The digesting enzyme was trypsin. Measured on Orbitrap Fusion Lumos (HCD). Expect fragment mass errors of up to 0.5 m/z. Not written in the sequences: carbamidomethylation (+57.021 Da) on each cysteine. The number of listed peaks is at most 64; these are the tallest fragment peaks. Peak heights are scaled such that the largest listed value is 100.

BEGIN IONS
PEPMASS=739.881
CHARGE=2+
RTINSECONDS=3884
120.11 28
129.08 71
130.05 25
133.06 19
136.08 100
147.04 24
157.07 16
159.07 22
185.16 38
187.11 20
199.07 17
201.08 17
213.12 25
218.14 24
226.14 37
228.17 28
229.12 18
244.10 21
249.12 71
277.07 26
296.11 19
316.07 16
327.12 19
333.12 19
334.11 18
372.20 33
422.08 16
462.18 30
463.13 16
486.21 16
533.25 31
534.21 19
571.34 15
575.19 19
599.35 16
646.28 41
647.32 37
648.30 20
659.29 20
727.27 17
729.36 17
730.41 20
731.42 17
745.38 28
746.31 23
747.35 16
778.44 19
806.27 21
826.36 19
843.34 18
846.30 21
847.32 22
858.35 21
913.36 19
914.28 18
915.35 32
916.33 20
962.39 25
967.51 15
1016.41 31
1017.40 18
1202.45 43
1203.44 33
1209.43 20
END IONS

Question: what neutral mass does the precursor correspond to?
Using (m/z − 1.00728) × 2, the mass is 1477.747 Da.

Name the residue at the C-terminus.
Residue: lysine (K).

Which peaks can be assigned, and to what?
y1 +K at 147.04; y3 +WE at 462.18; y4 +I at 575.19; y7 +PSV at 858.35; y8 +G at 915.35; y9 +T at 1016.41; y11 +GE at 1202.45; b2 +YL at 277.07; b4 +GE at 463.13; y1-H2O at 129.08; y6-H2O^2 at 372.20; b3-H2O at 316.07; a2 at 249.12; Imm-W at 159.07; y8 isotope at 916.33

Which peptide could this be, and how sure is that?
YLGETGPSVIWEK
ID confidence: confident